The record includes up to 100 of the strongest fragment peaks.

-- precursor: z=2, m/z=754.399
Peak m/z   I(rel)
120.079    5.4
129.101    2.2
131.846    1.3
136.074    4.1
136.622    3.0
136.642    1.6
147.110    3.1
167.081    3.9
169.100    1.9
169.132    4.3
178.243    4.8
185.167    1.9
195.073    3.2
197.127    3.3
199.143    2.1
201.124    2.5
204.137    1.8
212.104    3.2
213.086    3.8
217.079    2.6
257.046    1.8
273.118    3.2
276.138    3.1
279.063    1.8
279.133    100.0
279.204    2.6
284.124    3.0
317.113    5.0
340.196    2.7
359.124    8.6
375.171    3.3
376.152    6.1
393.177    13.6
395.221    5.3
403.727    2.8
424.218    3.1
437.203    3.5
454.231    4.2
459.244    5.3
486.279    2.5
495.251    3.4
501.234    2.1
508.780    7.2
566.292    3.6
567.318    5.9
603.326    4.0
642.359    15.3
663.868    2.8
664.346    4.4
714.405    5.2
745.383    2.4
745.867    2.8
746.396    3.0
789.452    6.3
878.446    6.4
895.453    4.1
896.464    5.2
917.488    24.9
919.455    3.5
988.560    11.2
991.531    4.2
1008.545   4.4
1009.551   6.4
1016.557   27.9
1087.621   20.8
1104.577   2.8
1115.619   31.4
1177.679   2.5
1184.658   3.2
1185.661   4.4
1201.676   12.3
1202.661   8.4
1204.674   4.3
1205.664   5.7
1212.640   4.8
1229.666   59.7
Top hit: RVLSGEFQVVNPY
Confidence: 0.99
Lower-ranked matches: none in contention
Modifications: none; Calculated mass: 1506.7831 Da; Intensity explained: 65%; Bond coverage: 7 of 12; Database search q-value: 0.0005; Observed mass: 1506.783 Da
Annotation: y2 at 279.133 | y3 at 393.177 | b6 at 642.359 | b7^2 at 395.221 | b8 at 917.488 | b8^2 at 459.244 | b9 at 1016.557 | b9^2 at 508.780 | b10 at 1115.619 | b11 at 1229.666 | b12^2 at 663.868 | y3-NH3 at 376.152 | b11-NH3 at 1212.640 | a9 at 988.560 | a10 at 1087.621 | a11 at 1201.676 | p-H2O^2 at 745.383 | internal-VV at 199.143 | internal-LS at 201.124 | internal-NP at 212.104 | immonium F at 120.079 | immonium Y at 136.074

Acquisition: Digestion of the proteins employed trypsin. Ions fragmented via HCD.